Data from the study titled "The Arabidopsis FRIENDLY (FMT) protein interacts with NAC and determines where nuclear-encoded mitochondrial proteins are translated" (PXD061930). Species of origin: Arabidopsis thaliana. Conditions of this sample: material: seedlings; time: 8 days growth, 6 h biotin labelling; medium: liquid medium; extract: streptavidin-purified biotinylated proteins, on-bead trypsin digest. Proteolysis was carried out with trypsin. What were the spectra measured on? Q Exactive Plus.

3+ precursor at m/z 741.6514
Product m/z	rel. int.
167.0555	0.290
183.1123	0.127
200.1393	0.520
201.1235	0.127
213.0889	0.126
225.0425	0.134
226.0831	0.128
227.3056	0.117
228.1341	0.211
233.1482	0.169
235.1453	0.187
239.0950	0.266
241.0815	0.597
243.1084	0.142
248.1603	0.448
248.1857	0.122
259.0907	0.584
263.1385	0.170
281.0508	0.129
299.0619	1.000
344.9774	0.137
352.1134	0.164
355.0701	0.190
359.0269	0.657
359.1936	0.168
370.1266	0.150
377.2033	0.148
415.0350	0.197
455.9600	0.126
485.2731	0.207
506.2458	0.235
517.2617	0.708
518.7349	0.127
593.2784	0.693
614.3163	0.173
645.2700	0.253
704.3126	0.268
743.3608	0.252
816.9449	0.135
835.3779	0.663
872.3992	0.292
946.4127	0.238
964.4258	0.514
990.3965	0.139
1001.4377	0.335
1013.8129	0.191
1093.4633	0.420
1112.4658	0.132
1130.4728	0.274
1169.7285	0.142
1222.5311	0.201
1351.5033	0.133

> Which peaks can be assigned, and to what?
248.1603 [y2]; 377.2033 [y3]; 506.2458 [y4]; 593.2784 [y5]; 835.3779 [y7]; 964.4258 [y8]; 1093.4633 [y9]; 228.1341 [b2]; 485.2731 [b4]; 614.3163 [b5]; 743.3608 [b6]; 872.3992 [b7]; 1001.4377 [b8]; 1130.4728 [b9]; 359.1936 [y3-H2O]; 704.3126 [y6-NH3]; 946.4127 [y8-H2O]; 1112.4658 [b9-H2O]; 200.1393 [a2]; 241.0815 [int. EE-H2O]; 243.1084 [int. NQ]; 259.0907 [int. EE]

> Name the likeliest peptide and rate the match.
NLKEEEEEEEENQSEETK (confidence 0.99)

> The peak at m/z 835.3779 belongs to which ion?
What appears at m/z 835.3779 is y7, namely the last 7 residues (NQSEETK), charge 1+.

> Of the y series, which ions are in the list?
y2, y3, y4, y5, y7, y8 and y9.

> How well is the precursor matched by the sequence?
The theoretical value, m/z 741.6522, yields a relative error of -1.0 ppm.